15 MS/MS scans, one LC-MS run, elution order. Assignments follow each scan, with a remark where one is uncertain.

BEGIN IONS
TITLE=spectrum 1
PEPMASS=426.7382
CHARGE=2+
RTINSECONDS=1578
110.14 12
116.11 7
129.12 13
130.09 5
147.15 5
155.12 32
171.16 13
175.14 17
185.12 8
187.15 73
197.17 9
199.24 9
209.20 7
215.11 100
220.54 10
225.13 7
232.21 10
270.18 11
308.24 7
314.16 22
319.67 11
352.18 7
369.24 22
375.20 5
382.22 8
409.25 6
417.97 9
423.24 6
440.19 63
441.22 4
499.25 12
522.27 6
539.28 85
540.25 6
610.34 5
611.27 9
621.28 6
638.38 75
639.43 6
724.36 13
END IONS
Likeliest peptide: AE(me)VVAHGR
Conf.: 0.90
Assigned peaks:
m/z 215.11: b(2)
m/z 539.28: y(5)
m/z 638.38: y(6)
m/z 187.15: a(2)
m/z 440.19: y(4)
m/z 369.24: y(3)
m/z 314.16: b(3)
m/z 175.14: y(1)
m/z 110.14: imm. H
m/z 319.67: y(6)^2
m/z 270.18: y(5)^2
m/z 232.21: y(2)
m/z 220.54: y(4)^2
m/z 417.97: p-H2O^2
m/z 197.17: b(2)-H2O
m/z 382.22: y(7)-H2O^2
m/z 352.18: y(3)-NH3
m/z 522.27: y(5)-NH3
m/z 540.25: y(5) 13C
m/z 423.24: y(4)-NH3
m/z 639.43: y(6) 13C
m/z 441.22: y(4) 13C

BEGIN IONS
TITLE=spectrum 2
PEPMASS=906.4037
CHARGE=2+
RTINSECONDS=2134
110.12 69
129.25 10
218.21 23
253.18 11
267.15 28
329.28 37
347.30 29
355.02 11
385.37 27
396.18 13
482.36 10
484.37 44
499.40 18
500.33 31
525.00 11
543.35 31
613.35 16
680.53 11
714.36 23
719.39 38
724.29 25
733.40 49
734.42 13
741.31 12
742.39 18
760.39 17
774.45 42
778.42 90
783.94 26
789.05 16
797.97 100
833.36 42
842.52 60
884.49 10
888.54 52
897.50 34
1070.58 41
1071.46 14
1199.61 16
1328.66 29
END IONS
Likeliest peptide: LRDNPQC(cam)ADQ(deam)EHEAK
Conf.: 0.90
Alternative assignments: LRDNPQ(deam)C(cam)ADQEHEAK (0.05)
Localization is not certain.
Assigned peaks (top candidate):
m/z 797.97: b(13)^2
m/z 110.12: imm. H
m/z 733.40: b(12)^2
m/z 484.37: y(4)
m/z 833.36: b(14)^2
m/z 1070.58: b(9)
m/z 329.28: y(3)-H2O
m/z 897.50: p-H2O^2
m/z 1328.66: b(11)
m/z 347.30: y(3)
m/z 385.37: b(3)
m/z 218.21: y(2)
m/z 714.36: y(12)^2
m/z 499.40: b(4)
m/z 742.39: y(6)
m/z 613.35: y(5)
m/z 1199.61: b(10)
m/z 253.18: b(2)-NH3
m/z 129.25: y(1)-H2O
m/z 482.36: b(4)-NH3
m/z 884.49: b(7)

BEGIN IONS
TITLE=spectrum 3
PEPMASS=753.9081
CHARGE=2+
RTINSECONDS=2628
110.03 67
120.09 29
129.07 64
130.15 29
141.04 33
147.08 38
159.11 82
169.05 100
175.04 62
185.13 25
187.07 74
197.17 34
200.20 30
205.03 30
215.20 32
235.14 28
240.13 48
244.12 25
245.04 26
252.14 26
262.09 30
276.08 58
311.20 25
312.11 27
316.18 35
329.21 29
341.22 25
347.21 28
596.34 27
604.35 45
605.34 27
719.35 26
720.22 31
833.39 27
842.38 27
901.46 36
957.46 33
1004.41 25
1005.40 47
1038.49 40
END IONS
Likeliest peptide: (+26)-AAATQHNLEVLASR
Conf.: 0.85
Assigned peaks:
m/z 169.05: b(2)
m/z 110.03: imm. H
m/z 175.04: y(1)
m/z 240.13: b(3)
m/z 1038.49: y(9)
m/z 901.46: y(8)
m/z 141.04: a(2)
m/z 720.22: b(7)
m/z 262.09: y(2)
m/z 833.39: b(8)
m/z 245.04: y(2)-NH3
m/z 341.22: b(4)
m/z 244.12: y(2)-H2O

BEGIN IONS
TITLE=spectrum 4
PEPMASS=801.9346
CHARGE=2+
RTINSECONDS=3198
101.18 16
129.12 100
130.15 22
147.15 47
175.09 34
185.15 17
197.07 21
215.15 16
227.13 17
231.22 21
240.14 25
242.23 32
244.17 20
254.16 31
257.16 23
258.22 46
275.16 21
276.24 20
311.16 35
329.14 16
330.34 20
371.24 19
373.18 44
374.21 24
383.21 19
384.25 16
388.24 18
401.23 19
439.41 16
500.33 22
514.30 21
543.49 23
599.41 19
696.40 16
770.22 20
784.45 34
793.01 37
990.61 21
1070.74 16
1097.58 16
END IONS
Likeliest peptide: KE(me)ELLTTQEELQK
Conf.: 0.55
Alternative assignments: KEE(me)LLTTQEELQK (0.15); KEELLTTQEE(me)LQK (0.10); KEELLTTQE(me)ELQK (0.05)
Localization is not certain.
Assigned peaks (top candidate):
m/z 129.12: y(1)-H2O
m/z 147.15: y(1)
m/z 373.18: a(3)
m/z 793.01: p-H2O^2
m/z 254.16: b(2)-H2O
m/z 257.16: y(2)-H2O
m/z 500.33: y(4)-NH3
m/z 275.16: y(2)
m/z 514.30: b(4)
m/z 244.17: a(2)
m/z 599.41: a(5)
m/z 401.23: b(3)
m/z 371.24: y(3)-NH3
m/z 383.21: b(3)-H2O
m/z 388.24: y(3)
m/z 101.18: a(1)

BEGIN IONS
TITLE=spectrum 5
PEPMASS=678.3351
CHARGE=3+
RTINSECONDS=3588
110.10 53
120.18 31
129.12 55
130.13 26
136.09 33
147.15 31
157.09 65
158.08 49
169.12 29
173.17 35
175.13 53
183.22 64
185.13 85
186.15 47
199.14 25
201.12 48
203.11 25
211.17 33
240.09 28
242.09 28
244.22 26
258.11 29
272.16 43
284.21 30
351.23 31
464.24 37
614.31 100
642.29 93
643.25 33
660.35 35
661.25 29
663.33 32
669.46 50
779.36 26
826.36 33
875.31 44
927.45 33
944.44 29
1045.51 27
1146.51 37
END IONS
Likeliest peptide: LAVTSAMESLSYHPNANAR with an M+1 precursor
Conf.: 0.70
Assigned peaks:
m/z 642.29: y(6)
m/z 185.13: b(2)
m/z 157.09: a(2) or y(1)-H2O
m/z 175.13: y(1)
m/z 110.10: imm. H
m/z 875.31: y(16)^2
m/z 643.25: y(6) 13C
m/z 136.09: imm. Y
m/z 284.21: b(3)
m/z 779.36: y(7)

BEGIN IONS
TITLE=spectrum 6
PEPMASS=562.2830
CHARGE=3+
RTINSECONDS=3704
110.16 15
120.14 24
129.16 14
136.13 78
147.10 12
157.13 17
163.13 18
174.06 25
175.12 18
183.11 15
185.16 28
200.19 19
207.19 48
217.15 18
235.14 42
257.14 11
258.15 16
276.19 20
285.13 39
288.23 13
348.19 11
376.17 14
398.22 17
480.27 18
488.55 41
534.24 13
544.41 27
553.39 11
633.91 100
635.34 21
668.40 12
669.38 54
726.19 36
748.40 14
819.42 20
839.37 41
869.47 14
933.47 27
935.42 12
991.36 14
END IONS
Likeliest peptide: YAIAPSFTW(kyn)RPDEK
Conf.: 0.85
Assigned peaks:
m/z 633.91: y(10)^2
m/z 136.13: imm. Y
m/z 669.38: y(11)^2
m/z 207.19: a(2)
m/z 235.14: b(2)
m/z 488.55: y(4)
m/z 726.19: y(12)^2
m/z 120.14: imm. F
m/z 276.19: y(2)
m/z 217.15: b(2)-H2O
m/z 258.15: y(2)-H2O
m/z 129.16: y(1)-H2O
m/z 376.17: b(7)^2
m/z 147.10: y(1)
m/z 935.42: y(7)
m/z 348.19: b(3)

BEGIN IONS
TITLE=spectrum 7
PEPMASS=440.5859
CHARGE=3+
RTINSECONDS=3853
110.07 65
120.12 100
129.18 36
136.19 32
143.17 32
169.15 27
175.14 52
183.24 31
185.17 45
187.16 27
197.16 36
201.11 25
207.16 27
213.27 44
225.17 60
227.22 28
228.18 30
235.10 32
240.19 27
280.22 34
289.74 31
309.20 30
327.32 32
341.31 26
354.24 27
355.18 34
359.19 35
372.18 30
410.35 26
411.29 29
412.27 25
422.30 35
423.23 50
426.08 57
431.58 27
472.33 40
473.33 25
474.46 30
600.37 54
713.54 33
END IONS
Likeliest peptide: SHFPHLQIIAR with an M+1 precursor
Conf.: 0.99
Assigned peaks:
m/z 120.12: imm. F
m/z 110.07: imm. H
m/z 225.17: b(2)
m/z 426.08: y(7)^2
m/z 600.37: y(5)
m/z 175.14: y(1)
m/z 472.33: y(4)
m/z 197.16: a(2)
m/z 359.19: y(3)
m/z 713.54: y(6)
m/z 235.10: b(4)^2
m/z 474.46: y(8)^2
m/z 372.18: b(3)
m/z 228.18: y(2)-H2O
m/z 411.29: y(10)^3
m/z 207.16: b(2)-H2O
m/z 354.24: b(3)-H2O
m/z 341.31: y(3)-H2O

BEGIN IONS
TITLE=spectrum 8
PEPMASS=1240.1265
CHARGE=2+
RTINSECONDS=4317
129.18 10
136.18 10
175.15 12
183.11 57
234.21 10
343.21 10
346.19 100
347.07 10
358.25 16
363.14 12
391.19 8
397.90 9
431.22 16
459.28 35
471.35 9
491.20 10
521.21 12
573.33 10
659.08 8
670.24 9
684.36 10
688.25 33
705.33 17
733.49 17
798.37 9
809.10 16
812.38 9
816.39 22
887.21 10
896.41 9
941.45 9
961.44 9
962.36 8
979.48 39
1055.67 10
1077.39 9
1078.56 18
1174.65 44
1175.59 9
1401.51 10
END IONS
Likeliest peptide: (+26)-VGYINDQYVLNPTQDELKESK
Conf.: 0.85
Assigned peaks:
m/z 346.19: b(3)
m/z 183.11: b(2)
m/z 1174.65: y(10)
m/z 979.48: b(8)
m/z 459.28: b(4)
m/z 688.25: b(6)
m/z 816.39: b(7)
m/z 1078.56: b(9)
m/z 733.49: y(6)
m/z 431.22: a(4)
m/z 363.14: y(3)
m/z 491.20: y(4)
m/z 234.21: y(2)
m/z 129.18: y(1)-H2O
m/z 136.18: imm. Y
m/z 573.33: b(5)
m/z 670.24: b(6)-H2O
m/z 798.37: b(7)-H2O
m/z 896.41: y(15)^2
m/z 961.44: b(8)-H2O
m/z 1175.59: y(10) 13C

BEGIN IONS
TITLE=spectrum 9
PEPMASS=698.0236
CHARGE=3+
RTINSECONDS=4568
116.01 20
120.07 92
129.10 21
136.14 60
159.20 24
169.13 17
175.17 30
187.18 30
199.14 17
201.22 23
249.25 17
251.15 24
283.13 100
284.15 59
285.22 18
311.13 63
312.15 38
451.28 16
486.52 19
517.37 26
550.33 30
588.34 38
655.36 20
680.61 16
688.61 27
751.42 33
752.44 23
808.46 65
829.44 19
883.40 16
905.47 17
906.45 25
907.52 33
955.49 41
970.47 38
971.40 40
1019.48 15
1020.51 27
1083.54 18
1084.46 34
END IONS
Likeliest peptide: IHAEVPLSE(me)M(ox)FGYATQLR
Conf.: 0.90
Assigned peaks:
m/z 120.07: imm. F
m/z 808.46: y(7)
m/z 136.14: imm. Y
m/z 955.49: y(8)
m/z 588.34: y(5)
m/z 751.42: y(6)
m/z 550.33: b(5)
m/z 175.17: y(1)
m/z 517.37: y(4)
m/z 251.15: b(2)
m/z 829.44: b(8)-H2O
m/z 451.28: b(4)

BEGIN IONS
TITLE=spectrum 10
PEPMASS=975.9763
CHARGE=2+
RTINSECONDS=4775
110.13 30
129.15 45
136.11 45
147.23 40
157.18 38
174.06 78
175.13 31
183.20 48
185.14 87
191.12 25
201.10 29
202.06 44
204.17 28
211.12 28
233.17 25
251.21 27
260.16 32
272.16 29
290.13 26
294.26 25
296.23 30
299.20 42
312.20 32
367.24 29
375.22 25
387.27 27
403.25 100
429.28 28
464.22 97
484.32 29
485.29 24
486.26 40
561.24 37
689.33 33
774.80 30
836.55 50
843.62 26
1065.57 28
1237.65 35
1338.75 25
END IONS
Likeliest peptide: IAW(diox)PLTGDTQFQADDLK
Conf.: 0.90
Assigned peaks:
m/z 403.25: b(3)
m/z 185.14: b(2)
m/z 836.55: y(7)
m/z 129.15: y(1)-H2O
m/z 147.23: y(1)
m/z 157.18: a(2)
m/z 561.24: y(5)
m/z 1237.65: y(11)
m/z 689.33: y(6)
m/z 260.16: y(2)
m/z 774.80: y(14)^2
m/z 1065.57: y(9)
m/z 375.22: y(3) or a(3)
m/z 1338.75: y(12)

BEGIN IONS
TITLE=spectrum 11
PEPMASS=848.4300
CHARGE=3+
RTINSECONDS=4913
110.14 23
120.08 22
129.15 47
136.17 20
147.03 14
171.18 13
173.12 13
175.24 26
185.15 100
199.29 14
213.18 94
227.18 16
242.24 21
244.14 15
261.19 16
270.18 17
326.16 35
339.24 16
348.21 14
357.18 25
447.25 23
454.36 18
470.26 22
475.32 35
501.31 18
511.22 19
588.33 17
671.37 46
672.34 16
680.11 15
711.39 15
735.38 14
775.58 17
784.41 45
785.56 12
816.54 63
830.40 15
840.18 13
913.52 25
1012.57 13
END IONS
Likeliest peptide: IVGSPDLKPETSESW(kyn)ELGLYYR
Conf.: 0.35
Assigned peaks:
m/z 185.15: a(2)
m/z 213.18: b(2)
m/z 671.37: y(5)
m/z 784.41: y(6)
m/z 175.24: y(1)
m/z 913.52: y(7)
m/z 357.18: b(4)
m/z 242.24: a(3)
m/z 136.17: imm. Y
m/z 501.31: y(3)
m/z 454.36: b(5) or b(9)^2
m/z 270.18: b(3)
m/z 339.24: b(4)-H2O
m/z 672.34: y(5) 13C
m/z 785.56: y(6) 13C

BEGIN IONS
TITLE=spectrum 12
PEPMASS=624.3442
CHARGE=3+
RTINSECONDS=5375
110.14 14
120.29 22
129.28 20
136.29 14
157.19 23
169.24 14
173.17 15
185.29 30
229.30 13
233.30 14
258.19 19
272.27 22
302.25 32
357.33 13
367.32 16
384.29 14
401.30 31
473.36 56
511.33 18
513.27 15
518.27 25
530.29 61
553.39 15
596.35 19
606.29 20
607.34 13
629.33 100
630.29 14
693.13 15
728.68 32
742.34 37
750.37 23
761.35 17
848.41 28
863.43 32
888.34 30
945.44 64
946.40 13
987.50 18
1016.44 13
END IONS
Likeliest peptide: (+26)-QFVEVIIAPSATEEALK
Conf.: 0.90
Assigned peaks:
m/z 629.33: b(5)
m/z 945.44: y(9)
m/z 530.29: b(4)
m/z 473.36: y(9)^2
m/z 742.34: b(6)
m/z 302.25: b(2)
m/z 863.43: b(16)^2
m/z 401.30: b(3)
m/z 848.41: y(8)
m/z 761.35: y(7)
m/z 513.27: b(4)-NH3
m/z 630.29: b(5) 13C
m/z 946.40: y(9) 13C
m/z 1016.44: y(10)

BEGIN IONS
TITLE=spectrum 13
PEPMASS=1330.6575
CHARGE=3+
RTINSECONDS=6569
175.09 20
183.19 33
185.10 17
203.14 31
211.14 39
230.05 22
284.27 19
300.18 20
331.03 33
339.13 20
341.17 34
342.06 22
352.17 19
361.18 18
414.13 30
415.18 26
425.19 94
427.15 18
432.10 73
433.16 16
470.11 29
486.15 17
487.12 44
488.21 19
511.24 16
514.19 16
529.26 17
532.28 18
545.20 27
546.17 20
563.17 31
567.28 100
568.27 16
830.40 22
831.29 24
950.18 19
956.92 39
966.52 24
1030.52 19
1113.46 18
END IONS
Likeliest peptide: TTNDMPIVDPNGFDALDLFPLQINPHFTNALPEGHK with an M+1 precursor
Conf.: 0.60
Alternative assignments: TTNDMPIVDPN(deam)GFDALDLFPLQINPHFTNALPEGHK (0.30)
The extra dalton could be deamidation or an isotope peak.
Assigned peaks (top candidate):
m/z 567.28: y(5)
m/z 432.10: b(4)
m/z 956.92: y(17)^2 or b(18)-H2O^2
m/z 341.17: y(3)
m/z 563.17: b(5)
m/z 203.14: b(2)
m/z 414.13: b(4)-H2O
m/z 470.11: y(4)
m/z 545.20: b(5)-H2O
m/z 966.52: y(9)
m/z 300.18: b(3)-NH3
m/z 175.09: a(2)
m/z 1030.52: y(18)^2
m/z 284.27: y(2) or y(5)^2
m/z 1113.46: y(10)
m/z 185.10: b(2)-H2O
m/z 568.27: y(5) 13C
m/z 433.16: b(4) 13C

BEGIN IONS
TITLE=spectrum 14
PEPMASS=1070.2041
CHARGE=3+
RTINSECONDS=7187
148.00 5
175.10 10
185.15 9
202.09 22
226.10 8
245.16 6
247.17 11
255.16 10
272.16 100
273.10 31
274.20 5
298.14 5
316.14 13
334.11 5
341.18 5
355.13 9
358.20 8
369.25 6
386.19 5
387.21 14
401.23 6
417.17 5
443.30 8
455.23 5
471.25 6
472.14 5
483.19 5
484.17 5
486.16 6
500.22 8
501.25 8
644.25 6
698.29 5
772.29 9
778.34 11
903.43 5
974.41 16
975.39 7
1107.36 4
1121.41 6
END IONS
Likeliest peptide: NSALDLTYNMLAVNNDLSHFPVPFFDPR with an M+1 precursor
Conf.: 0.65
Alternative assignments: NSALDLTYNMLAVNN(deam)DLSHFPVPFFDPR (0.10); NSALDLTYN(deam)MLAVNNDLSHFPVPFFDPR (0.05); NSALDLTYNMLAVN(deam)NDLSHFPVPFFDPR (0.05)
The extra dalton could be deamidation or an isotope peak.
Assigned peaks (top candidate):
m/z 272.16: y(2)
m/z 202.09: b(2)
m/z 974.41: y(8) or b(9)-H2O
m/z 387.21: y(3)
m/z 778.34: y(6)
m/z 175.10: y(1)
m/z 255.16: y(2)-NH3 or b(3)-H2O
m/z 358.20: a(4) or b(7)^2
m/z 501.25: b(5)
m/z 245.16: a(3)
m/z 483.19: b(5)-H2O
m/z 386.19: b(4)
m/z 341.18: y(5)^2
m/z 698.29: b(7)-NH3

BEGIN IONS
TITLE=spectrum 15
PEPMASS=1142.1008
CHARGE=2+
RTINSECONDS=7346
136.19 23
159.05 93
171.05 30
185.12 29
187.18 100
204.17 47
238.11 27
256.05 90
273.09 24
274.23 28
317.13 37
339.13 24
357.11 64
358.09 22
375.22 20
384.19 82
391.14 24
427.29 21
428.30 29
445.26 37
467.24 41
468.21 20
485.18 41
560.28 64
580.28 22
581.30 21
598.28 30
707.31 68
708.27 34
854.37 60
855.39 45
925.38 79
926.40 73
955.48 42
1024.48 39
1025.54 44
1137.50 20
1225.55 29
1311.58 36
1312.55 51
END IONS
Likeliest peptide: SVSTPSAQTLSSLVAFFN(deam)QLGK
Conf.: 0.90
Alternative assignments: SVSTPSAQTLSSLVAFFNQ(deam)LGK (0.05)
Localization is not certain.
Assigned peaks (top candidate):
m/z 187.18: b(2)
m/z 159.05: a(2)
m/z 256.05: b(3)-H2O
m/z 925.38: y(8)
m/z 707.31: y(6)
m/z 560.28: y(5)
m/z 357.11: b(4)-H2O
m/z 854.37: y(7)
m/z 204.17: y(2)
m/z 955.48: y(18)^2 or b(10)-NH3
m/z 1024.48: y(9)
m/z 445.26: y(4)
m/z 317.13: y(3)
m/z 1311.58: y(12)
m/z 708.27: y(6) 13C
m/z 274.23: b(3)
m/z 358.09: b(4)-H2O 13C
m/z 427.29: y(4)-H2O
m/z 375.22: b(4)
m/z 1137.50: y(10)

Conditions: Material from Salmonella phage SPN3US was analysed. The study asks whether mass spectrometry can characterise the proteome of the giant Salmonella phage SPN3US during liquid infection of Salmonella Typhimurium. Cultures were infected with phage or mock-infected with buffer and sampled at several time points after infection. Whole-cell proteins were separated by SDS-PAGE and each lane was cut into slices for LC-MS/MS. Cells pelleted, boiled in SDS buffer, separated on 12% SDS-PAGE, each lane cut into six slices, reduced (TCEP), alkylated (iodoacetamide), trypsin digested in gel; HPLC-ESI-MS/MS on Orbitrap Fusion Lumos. Cleavage enzyme: trypsin. The measurements were made on Orbitrap Fusion Lumos. Fragment masses are of low resolution, good to about 0.5 m/z.